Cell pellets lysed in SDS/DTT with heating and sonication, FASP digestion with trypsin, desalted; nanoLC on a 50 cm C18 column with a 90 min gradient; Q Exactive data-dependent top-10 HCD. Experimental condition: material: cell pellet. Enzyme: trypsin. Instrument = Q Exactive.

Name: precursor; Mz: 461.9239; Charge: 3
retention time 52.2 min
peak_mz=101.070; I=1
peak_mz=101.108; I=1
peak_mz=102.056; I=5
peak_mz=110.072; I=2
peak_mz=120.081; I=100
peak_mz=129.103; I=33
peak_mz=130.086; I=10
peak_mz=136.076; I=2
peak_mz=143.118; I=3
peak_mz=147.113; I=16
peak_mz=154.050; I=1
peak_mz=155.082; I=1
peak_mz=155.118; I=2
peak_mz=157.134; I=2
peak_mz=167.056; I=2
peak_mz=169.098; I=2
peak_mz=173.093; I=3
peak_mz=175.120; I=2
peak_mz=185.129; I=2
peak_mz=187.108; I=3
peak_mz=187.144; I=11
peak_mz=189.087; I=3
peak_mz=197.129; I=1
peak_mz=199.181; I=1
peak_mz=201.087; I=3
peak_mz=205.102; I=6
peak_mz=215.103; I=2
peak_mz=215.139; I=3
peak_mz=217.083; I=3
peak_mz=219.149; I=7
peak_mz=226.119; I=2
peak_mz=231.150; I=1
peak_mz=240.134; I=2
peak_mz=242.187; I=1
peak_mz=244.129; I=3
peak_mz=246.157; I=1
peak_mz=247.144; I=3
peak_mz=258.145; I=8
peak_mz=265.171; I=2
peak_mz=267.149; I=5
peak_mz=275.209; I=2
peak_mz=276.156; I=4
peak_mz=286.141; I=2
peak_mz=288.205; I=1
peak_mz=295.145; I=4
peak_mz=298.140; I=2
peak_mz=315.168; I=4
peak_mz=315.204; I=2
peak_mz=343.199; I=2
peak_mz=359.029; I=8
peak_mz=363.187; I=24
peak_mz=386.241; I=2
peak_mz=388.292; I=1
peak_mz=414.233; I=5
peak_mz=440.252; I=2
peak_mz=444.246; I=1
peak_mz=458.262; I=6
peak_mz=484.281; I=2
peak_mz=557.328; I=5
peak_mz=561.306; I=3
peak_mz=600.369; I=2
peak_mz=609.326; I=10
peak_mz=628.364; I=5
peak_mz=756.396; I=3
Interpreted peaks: y1 +K at 147.113, y2 +E at 276.156, y3 +S at 363.187, y5 +FV at 609.326, y6 +F at 756.396, b2 +TL at 215.139, b4 +KD at 458.262, b5 +V at 557.328, b6 +A at 628.364, y1-18 at 129.103, y1-17 at 130.086, y2-18 at 258.145, y3-18^2 at 173.093, y4-18 at 444.246, b2-18 at 197.129, b4-18 at 440.252, a2 at 187.144, a6 at 600.369, internal VS-18 at 169.098, internal VS at 187.108, internal SE-28 at 189.087, internal DV at 215.103, internal SE at 217.083, internal FV-28 at 219.149, internal LK at 242.187, internal KD at 244.129, internal FV at 247.144, internal FF-28 at 267.149, internal DVA at 286.141, internal FF at 295.145, internal KDV at 343.199, internal KDVA at 414.233, imm K at 101.108, imm E at 102.056, imm F at 120.081
Peptide candidates:
#1 TLKDVAFFVSEK 0.99
Modified residues: none
Molecular formula: C65H102N14O19
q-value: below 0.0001
Neutral mass: 1382.750 Da
Stretches of unproven order: T1-L2, K3-D4, F8-V9